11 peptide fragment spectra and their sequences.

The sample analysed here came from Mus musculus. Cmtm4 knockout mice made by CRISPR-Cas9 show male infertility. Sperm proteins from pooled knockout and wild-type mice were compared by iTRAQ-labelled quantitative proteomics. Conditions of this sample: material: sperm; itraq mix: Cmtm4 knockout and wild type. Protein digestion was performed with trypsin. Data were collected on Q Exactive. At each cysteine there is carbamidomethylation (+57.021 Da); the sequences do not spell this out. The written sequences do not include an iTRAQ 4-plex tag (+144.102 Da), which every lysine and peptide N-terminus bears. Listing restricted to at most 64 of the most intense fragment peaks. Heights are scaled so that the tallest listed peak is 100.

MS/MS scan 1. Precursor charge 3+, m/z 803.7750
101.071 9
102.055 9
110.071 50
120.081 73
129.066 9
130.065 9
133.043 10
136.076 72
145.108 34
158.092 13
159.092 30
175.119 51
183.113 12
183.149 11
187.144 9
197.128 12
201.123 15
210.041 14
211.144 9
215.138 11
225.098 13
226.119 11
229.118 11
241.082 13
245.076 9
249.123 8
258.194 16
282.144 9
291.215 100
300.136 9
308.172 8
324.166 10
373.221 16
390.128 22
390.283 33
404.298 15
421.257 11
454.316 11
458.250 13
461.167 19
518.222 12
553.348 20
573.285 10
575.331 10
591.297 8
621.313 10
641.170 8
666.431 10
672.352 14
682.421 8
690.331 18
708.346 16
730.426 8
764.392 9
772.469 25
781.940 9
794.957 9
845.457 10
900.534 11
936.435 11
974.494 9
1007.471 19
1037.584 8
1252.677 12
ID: IPVFEDEQSNIVDILYVK (confidence 99%)
Protein: Metal transporter CNNM4 (Cnnm4, Q69ZF7)
Peak labels:
m/z 291.215: y(1)+
m/z 390.283: y(2)+
m/z 553.348: y(3)+
m/z 666.431: y(4)+
m/z 258.194: b(1)+
m/z 454.316: b(3)+
m/z 730.426: b(5)+
m/z 845.457: b(6)+
m/z 974.494: b(7)+
m/z 101.071: Imm-Q
m/z 102.055: Imm-E
m/z 120.081: Imm-F
m/z 136.076: Imm-Y
m/z 145.108: intact tag

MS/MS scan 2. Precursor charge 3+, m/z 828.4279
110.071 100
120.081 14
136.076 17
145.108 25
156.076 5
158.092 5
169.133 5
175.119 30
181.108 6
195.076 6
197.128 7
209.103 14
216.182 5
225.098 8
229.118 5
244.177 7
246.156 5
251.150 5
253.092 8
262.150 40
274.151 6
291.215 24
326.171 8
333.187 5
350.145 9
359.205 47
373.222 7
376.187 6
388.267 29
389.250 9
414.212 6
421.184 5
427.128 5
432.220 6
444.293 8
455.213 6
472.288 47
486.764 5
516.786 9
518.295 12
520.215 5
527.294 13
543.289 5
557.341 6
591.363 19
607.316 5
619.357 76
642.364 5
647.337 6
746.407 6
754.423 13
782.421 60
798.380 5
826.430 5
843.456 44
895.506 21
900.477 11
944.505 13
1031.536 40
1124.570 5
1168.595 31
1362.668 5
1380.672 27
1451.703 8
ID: VDLFYLHAPDHSTPVEETLR (confidence 99%)
Protein: Aflatoxin B1 aldehyde reductase member 2 (Akr7a2, Q8CG76)
Peak labels:
m/z 175.119: y(1)+
m/z 389.250: y(3)+
m/z 518.295: y(4)+
m/z 647.337: y(5)+
m/z 746.407: y(6)+
m/z 843.456: y(7)+
m/z 944.505: y(8)+
m/z 1031.536: y(9)+
m/z 1168.595: y(10)+
m/z 1380.672: y(12)+
m/z 1451.703: y(13)+
m/z 244.177: b(1)+
m/z 359.205: b(2)+
m/z 472.288: b(3)+
m/z 619.357: b(4)+
m/z 782.421: b(5)+
m/z 895.506: b(6)+
m/z 516.786: b(7)++
m/z 158.092: y(1)-NH3+
m/z 826.430: y(7)-NH3+
m/z 1362.668: y(12)-H2O+
m/z 216.182: a(1)+
m/z 444.293: a(3)+
m/z 591.363: a(4)+
m/z 754.423: a(5)+
m/z 169.133: PV-CO internal
m/z 181.108: HA-CO internal
m/z 197.128: PV internal
m/z 209.103: HA internal
m/z 225.098: HS internal
m/z 229.118: DL internal
m/z 251.150: LH internal
m/z 253.092: DH internal
m/z 326.171: PVE internal
m/z 350.145: PDH internal
m/z 376.187: DLF internal
m/z 414.212: YLH internal
m/z 421.184: HAPD internal
m/z 455.213: PVEE internal
m/z 110.071: Imm-H
m/z 120.081: Imm-F
m/z 136.076: Imm-Y
m/z 145.108: intact tag

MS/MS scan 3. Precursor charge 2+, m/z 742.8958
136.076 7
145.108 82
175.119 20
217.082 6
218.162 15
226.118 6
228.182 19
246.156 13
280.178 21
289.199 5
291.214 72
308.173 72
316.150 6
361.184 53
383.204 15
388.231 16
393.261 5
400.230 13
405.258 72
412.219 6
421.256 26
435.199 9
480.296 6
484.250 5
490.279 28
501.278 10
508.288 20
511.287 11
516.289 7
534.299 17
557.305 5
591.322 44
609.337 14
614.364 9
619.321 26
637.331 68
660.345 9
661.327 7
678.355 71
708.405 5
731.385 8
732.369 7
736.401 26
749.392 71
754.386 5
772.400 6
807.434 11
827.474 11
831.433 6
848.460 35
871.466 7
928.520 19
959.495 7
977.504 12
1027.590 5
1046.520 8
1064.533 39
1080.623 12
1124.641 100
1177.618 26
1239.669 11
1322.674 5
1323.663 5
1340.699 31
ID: YLSEVASGENK (confidence 99%)
Protein: 14-3-3 protein beta/alpha (Ywhab, Q9CQV8)
Peak labels:
m/z 291.214: y(1)+
m/z 405.258: y(2)+
m/z 534.299: y(3)+
m/z 591.322: y(4)+
m/z 678.355: y(5)+
m/z 749.392: y(6)+
m/z 848.460: y(7)+
m/z 977.504: y(8)+
m/z 1064.533: y(9)+
m/z 1177.618: y(10)+
m/z 308.173: b(1)+
m/z 421.256: b(2)+
m/z 508.288: b(3)+
m/z 637.331: b(4)+
m/z 736.401: b(5)+
m/z 807.434: b(6)+
m/z 388.231: y(2)-NH3+
m/z 516.289: y(3)-H2O+
m/z 660.345: y(5)-H2O+
m/z 661.327: y(5)-NH3+
m/z 731.385: y(6)-H2O+
m/z 732.369: y(6)-NH3+
m/z 831.433: y(7)-NH3+
m/z 959.495: y(8)-H2O+
m/z 1046.520: y(9)-H2O+
m/z 490.279: b(3)-H2O+
m/z 619.321: b(4)-H2O+
m/z 280.178: a(1)+
m/z 393.261: a(2)+
m/z 480.296: a(3)+
m/z 609.337: a(4)+
m/z 708.405: a(5)+
m/z 217.082: SE internal
m/z 316.150: SEV internal
m/z 136.076: Imm-Y
m/z 145.108: intact tag

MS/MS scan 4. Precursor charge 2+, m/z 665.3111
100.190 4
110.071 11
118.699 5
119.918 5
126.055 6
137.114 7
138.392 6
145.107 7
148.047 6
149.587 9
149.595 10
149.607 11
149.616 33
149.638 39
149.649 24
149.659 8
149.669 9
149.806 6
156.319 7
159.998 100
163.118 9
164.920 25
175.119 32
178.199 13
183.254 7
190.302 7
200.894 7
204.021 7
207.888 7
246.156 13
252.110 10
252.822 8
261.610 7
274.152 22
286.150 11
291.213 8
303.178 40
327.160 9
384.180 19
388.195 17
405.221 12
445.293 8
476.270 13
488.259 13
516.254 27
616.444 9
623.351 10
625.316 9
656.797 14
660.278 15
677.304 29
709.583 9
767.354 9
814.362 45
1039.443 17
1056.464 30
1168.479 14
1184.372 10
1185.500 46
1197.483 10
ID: ENQHNMEQR (confidence 90%)
Protein: Caveolae-associated protein 2 (Cavin2, Q63918)
Peak labels:
m/z 175.119: y(1)+
m/z 303.178: y(2)+
m/z 677.304: y(5)+
m/z 814.362: y(6)+
m/z 1056.464: y(8)+
m/z 274.152: b(1)+
m/z 388.195: b(2)+
m/z 516.254: b(3)+
m/z 327.160: b(4)++
m/z 767.354: b(5)+
m/z 384.180: b(5)++
m/z 286.150: y(2)-NH3+
m/z 660.278: y(5)-NH3+
m/z 1039.443: y(8)-NH3+
m/z 246.156: a(1)+
m/z 488.259: a(3)+
m/z 656.797: prec-NH3++
m/z 110.071: Imm-H

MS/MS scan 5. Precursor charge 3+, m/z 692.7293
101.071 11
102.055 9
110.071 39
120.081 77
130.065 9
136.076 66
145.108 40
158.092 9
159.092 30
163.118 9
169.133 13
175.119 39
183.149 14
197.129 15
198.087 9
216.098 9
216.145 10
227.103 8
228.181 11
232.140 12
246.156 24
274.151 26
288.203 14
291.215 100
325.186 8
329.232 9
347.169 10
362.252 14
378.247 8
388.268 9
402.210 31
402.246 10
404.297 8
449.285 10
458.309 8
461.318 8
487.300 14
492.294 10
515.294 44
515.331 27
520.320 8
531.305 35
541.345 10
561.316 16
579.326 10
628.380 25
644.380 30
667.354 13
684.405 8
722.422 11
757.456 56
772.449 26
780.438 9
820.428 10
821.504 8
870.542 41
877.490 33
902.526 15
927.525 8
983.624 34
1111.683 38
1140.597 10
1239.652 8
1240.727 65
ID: APFALQVNTLPLNFDK (confidence 99%)
Protein: Pregnancy zone protein (Pzp, Q61838)
Peak labels:
m/z 291.215: y(1)+
m/z 667.354: y(4)+
m/z 780.438: y(5)+
m/z 877.490: y(6)+
m/z 216.145: b(1)+
m/z 531.305: b(4)+
m/z 772.449: b(6)+
m/z 325.186: PLN internal
m/z 101.071: Imm-Q
m/z 120.081: Imm-F
m/z 145.108: intact tag

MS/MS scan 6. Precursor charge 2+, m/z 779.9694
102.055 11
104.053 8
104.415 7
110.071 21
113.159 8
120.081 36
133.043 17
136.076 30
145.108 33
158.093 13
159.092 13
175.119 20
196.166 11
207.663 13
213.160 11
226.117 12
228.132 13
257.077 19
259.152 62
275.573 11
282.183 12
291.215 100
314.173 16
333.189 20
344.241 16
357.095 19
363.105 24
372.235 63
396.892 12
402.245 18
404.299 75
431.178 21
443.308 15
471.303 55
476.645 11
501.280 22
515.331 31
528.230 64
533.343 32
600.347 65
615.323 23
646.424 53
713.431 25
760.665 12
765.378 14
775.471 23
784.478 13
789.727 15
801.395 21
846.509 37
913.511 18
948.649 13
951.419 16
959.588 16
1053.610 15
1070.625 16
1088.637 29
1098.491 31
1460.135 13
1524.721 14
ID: NLVELAELELK (confidence 99%)
Protein: Sorting nexin-6 (Snx6, Q6P8X1)
Peak labels:
m/z 291.215: y(1)+
m/z 404.299: y(2)+
m/z 533.343: y(3)+
m/z 646.424: y(4)+
m/z 775.471: y(5)+
m/z 846.509: y(6)+
m/z 959.588: y(7)+
m/z 1088.637: y(8)+
m/z 259.152: b(1)+
m/z 372.235: b(2)+
m/z 471.303: b(3)+
m/z 600.347: b(4)+
m/z 713.431: b(5)+
m/z 784.478: b(6)+
m/z 913.511: b(7)+
m/z 515.331: y(3)-H2O+
m/z 1070.625: y(8)-H2O+
m/z 344.241: a(2)+
m/z 443.308: a(3)+
m/z 213.160: LV internal
m/z 314.173: ELA internal
m/z 102.055: Imm-E
m/z 145.108: intact tag

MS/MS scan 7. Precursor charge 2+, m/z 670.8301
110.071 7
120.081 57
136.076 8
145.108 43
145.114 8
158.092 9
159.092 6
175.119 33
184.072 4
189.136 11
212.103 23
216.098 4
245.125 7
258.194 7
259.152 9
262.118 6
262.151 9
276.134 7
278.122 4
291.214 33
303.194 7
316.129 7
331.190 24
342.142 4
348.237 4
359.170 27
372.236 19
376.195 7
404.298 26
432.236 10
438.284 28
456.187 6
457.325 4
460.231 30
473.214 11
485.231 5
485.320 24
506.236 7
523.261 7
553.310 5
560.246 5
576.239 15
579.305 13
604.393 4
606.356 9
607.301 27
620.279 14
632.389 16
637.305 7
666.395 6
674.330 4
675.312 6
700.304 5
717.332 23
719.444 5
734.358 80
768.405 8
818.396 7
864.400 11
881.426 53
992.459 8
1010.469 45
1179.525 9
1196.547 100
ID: WEFPNFNSR (confidence 99%)
Protein: FAST kinase domain-containing protein 4 (Tbrg4, Q91YM4)
Peak labels:
m/z 175.119: y(1)+
m/z 262.151: y(2)+
m/z 376.195: y(3)+
m/z 523.261: y(4)+
m/z 637.305: y(5)+
m/z 734.358: y(6)+
m/z 881.426: y(7)+
m/z 1010.469: y(8)+
m/z 331.190: b(1)+
m/z 460.231: b(2)+
m/z 607.301: b(3)+
m/z 818.396: b(5)+
m/z 158.092: y(1)-NH3+
m/z 245.125: y(2)-NH3+
m/z 359.170: y(3)-NH3+
m/z 506.236: y(4)-NH3+
m/z 620.279: y(5)-NH3+
m/z 717.332: y(6)-NH3+
m/z 864.400: y(7)-NH3+
m/z 992.459: y(8)-H2O+
m/z 303.194: a(1)+
m/z 432.236: a(2)+
m/z 579.305: a(3)+
m/z 212.103: PN internal
m/z 262.118: NF internal
m/z 473.214: PNFN internal
m/z 560.246: PNFNS internal
m/z 120.081: Imm-F
m/z 159.092: Imm-W
m/z 145.108: intact tag

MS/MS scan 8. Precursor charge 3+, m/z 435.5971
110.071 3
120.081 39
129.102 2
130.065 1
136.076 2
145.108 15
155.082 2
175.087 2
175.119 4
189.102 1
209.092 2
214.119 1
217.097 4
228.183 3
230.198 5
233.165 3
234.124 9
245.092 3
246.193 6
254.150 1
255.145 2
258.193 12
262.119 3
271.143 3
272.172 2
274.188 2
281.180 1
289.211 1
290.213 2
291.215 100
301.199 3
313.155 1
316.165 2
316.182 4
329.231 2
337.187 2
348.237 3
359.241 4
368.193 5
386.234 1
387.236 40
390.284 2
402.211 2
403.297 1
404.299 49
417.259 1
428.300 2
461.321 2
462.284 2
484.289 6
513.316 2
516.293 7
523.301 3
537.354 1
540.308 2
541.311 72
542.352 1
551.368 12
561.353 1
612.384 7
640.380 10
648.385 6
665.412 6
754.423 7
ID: IEPGVNFLK (confidence 99%)
Protein: Vesicular integral-membrane protein VIP36 (Lman2, Q9DBH5)
Peak labels:
m/z 291.215: y(1)+
m/z 404.299: y(2)+
m/z 551.368: y(3)+
m/z 665.412: y(4)+
m/z 258.193: b(1)+
m/z 387.236: b(2)+
m/z 484.289: b(3)+
m/z 541.311: b(4)+
m/z 640.380: b(5)+
m/z 754.423: b(6)+
m/z 274.188: y(1)-NH3+
m/z 648.385: y(4)-NH3+
m/z 523.301: b(4)-H2O+
m/z 230.198: a(1)+
m/z 359.241: a(2)+
m/z 513.316: a(4)+
m/z 612.384: a(5)+
m/z 155.082: PG internal
m/z 214.119: VN internal
m/z 234.124: NF-CO internal
m/z 254.150: PGV internal
m/z 262.119: NF internal
m/z 368.193: PGVN internal
m/z 120.081: Imm-F
m/z 145.108: intact tag

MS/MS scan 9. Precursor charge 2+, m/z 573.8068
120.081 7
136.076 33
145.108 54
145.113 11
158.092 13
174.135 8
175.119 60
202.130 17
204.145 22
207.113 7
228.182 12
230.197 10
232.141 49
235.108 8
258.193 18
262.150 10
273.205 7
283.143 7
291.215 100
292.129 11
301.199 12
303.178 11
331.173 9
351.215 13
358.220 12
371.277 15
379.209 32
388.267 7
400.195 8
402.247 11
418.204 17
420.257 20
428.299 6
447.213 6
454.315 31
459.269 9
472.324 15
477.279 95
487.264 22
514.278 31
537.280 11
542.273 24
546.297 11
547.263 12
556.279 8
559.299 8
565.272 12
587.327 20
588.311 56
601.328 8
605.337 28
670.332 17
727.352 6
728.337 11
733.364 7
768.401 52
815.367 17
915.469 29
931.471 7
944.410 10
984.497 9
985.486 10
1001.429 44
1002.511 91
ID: SFYQGEK (confidence 99%)
Protein: Lysocardiolipin acyltransferase 1 (Lclat1, Q3UN02)
Peak labels:
m/z 291.215: y(1)+
m/z 420.257: y(2)+
m/z 477.279: y(3)+
m/z 605.337: y(4)+
m/z 768.401: y(5)+
m/z 915.469: y(6)+
m/z 232.141: b(1)+
m/z 379.209: b(2)+
m/z 542.273: b(3)+
m/z 670.332: b(4)+
m/z 727.352: b(5)+
m/z 273.205: y(1)-H2O+
m/z 402.247: y(2)-H2O+
m/z 459.269: y(3)-H2O+
m/z 587.327: y(4)-H2O+
m/z 588.311: y(4)-NH3+
m/z 204.145: a(1)+
m/z 351.215: a(2)+
m/z 514.278: a(3)+
m/z 292.129: YQ internal
m/z 120.081: Imm-F
m/z 136.076: Imm-Y
m/z 145.108: intact tag

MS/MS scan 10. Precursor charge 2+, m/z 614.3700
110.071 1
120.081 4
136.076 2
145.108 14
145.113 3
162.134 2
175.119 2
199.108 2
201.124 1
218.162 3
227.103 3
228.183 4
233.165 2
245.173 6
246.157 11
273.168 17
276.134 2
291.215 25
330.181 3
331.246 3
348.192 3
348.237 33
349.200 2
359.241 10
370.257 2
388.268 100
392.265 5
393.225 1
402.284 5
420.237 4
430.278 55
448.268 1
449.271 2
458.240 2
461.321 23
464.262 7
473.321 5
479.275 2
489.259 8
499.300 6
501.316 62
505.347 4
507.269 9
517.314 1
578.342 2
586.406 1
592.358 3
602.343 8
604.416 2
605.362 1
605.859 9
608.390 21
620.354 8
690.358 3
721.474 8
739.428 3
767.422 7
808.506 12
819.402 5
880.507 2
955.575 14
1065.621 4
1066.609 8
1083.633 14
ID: QFSLFLGK (confidence 99%)
Protein: Glutathione S-transferase Mu 5 (Gstm5, P48774)
Peak labels:
m/z 291.215: y(1)+
m/z 348.237: y(2)+
m/z 461.321: y(3)+
m/z 608.390: y(4)+
m/z 721.474: y(5)+
m/z 808.506: y(6)+
m/z 955.575: y(7)+
m/z 273.168: b(1)+
m/z 420.237: b(2)+
m/z 507.269: b(3)+
m/z 620.354: b(4)+
m/z 767.422: b(5)+
m/z 880.507: b(6)+
m/z 489.259: b(3)-H2O+
m/z 602.343: b(4)-H2O+
m/z 245.173: a(1)+
m/z 479.275: a(3)+
m/z 592.358: a(4)+
m/z 739.428: a(5)+
m/z 605.362: prec-H2O++
m/z 605.859: prec-NH3++
m/z 330.181: FSL-H2O internal
m/z 348.192: FSL internal
m/z 120.081: Imm-F
m/z 145.108: intact tag

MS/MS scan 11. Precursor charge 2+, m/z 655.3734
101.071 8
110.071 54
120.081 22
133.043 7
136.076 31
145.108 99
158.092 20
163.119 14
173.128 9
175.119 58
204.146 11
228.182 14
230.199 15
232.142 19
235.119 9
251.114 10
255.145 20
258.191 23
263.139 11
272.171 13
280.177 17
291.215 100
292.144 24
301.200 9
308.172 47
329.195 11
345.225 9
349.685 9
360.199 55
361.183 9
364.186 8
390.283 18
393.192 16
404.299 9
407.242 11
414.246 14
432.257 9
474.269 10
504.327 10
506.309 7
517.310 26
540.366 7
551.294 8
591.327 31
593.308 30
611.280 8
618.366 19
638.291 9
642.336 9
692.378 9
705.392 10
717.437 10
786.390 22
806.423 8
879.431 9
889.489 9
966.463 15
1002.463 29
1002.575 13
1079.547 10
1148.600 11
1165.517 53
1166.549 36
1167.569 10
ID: YLGDVNNVK (confidence 99%)
Protein: Ectonucleotide pyrophosphatase/phosphodiesterase family member 1 (Enpp1, P06802)
Peak labels:
m/z 291.215: y(1)+
m/z 390.283: y(2)+
m/z 504.327: y(3)+
m/z 618.366: y(4)+
m/z 717.437: y(5)+
m/z 889.489: y(7)+
m/z 1002.575: y(8)+
m/z 308.172: b(1)+
m/z 593.308: b(4)+
m/z 692.378: b(5)+
m/z 806.423: b(6)+
m/z 280.177: a(1)+
m/z 136.076: Imm-Y
m/z 145.108: intact tag